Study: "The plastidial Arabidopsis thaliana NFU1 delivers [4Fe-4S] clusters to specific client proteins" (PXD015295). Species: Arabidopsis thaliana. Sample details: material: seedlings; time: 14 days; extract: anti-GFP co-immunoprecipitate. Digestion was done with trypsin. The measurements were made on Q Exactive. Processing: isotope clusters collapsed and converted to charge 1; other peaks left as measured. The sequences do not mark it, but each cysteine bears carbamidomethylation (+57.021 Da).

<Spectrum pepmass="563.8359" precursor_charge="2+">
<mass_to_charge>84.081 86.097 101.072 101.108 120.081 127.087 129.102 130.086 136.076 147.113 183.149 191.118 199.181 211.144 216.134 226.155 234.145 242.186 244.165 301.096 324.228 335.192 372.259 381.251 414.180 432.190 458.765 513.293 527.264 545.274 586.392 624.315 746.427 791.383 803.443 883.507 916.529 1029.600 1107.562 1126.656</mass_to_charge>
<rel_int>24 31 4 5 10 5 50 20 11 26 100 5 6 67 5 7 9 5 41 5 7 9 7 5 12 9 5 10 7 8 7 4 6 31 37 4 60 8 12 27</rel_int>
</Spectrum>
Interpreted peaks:
84.081	immonium K-NH3
86.097	immonium L/I
101.108	immonium K
129.102	y1-H2O
130.086	y1-NH3
147.113	y1
183.149	a2
211.144	b2
226.155	y2-H2O
242.186	internal IK
244.165	y2
324.228	b3
372.259	y3
381.251	b4
432.190	internal LGCT
458.765	y8^2
586.392	y5
624.315	b6-H2O
746.427	y6
803.443	y7
883.507	b8
916.529	y8
Proposed peptide: PLLGCTIKPK
Chance of being right: 0.99
Modified residues: only the fixed ones; Elemental formula: C51H91N13O13S; Calculated mass: 1125.6580 Da; Explained intensity: 74%; Bond coverage: 7 of 9; Observed mass: 1125.657 Da